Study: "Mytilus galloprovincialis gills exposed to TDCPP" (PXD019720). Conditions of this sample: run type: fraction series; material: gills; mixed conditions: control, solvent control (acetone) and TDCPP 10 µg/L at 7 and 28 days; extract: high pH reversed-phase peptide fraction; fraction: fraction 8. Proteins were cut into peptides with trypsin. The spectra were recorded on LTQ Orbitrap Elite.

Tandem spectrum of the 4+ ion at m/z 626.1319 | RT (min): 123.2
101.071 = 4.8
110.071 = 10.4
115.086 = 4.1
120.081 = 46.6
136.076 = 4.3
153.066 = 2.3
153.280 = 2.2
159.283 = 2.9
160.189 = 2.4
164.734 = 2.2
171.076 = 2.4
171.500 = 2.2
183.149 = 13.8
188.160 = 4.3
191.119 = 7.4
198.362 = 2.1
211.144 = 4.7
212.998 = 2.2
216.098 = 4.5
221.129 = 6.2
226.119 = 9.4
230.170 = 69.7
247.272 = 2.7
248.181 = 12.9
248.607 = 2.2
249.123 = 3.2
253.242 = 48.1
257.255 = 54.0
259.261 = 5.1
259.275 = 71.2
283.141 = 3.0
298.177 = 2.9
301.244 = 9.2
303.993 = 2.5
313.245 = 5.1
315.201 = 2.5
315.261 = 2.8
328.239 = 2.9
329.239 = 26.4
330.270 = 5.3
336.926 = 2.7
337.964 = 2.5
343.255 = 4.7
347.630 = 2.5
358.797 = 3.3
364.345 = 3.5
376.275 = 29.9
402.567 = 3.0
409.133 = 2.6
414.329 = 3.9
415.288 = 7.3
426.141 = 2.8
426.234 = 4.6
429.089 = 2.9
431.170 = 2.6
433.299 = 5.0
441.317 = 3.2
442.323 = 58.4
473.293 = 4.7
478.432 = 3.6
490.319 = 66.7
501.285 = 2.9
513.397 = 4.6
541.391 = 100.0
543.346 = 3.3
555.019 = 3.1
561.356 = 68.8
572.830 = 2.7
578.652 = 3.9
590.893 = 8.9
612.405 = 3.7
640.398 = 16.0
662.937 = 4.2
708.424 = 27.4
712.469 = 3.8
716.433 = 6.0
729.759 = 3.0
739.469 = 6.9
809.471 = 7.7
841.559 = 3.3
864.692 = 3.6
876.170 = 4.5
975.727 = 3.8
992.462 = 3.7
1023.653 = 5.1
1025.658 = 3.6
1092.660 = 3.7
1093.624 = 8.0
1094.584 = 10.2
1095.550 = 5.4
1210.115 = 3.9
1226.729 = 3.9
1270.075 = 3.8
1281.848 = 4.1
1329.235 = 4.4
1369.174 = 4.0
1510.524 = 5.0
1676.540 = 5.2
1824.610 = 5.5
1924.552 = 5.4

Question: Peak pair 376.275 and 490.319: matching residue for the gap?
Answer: The observed gap, 114.044, agrees with the residue mass of asparagine (N), 114.043.

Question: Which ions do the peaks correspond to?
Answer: 101.071 (imm(Q)), 120.081 (imm(F)), 183.149 (int(PI-CO)), 211.144 (int(PI)), 216.098 (int(SQ)), 221.129 (int(TF-CO)), 226.119 (int(PQ)), 230.170 (whole tag), 249.123 (int(TF)), 283.141 (int(PQG)), 298.177 (int(PIS)), 301.244 (a1), 329.239 (b1), 376.275 (y1), 414.329 (a2), 415.288 (int(GK[+229.1629])), 426.234 (int(PISQ)), 442.323 (b2), 473.293 (y2-NH3), 490.319 (y2), 513.397 (a3), 541.391 (b3), 543.346 (y3-H2O), 561.356 (y3), 590.893 (b7++), 640.398 (int(PQGK[+229.1629])), 708.424 (y4), 809.471 (y5)

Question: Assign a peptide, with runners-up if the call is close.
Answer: {"[+229.1629]-VIVPQGK[+229.1629]PISQSTFANK[+229.1629]": "99%"}

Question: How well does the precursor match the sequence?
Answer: The m/z should be 626.1319 in theory, so the error is 0.0 ppm.

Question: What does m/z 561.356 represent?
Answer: m/z: 561.356 | Ion: y3 | Description: the last 3 residues (ANK), charge 1+

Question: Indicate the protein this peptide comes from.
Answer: Poly [ADP-ribose] polymerase (MGAL_10B072802, A0A8B6CNC1), residues 486 to 502 (not unique: other genes encoding it, 1).

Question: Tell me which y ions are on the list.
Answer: y1, y2, y3, y4 and y5.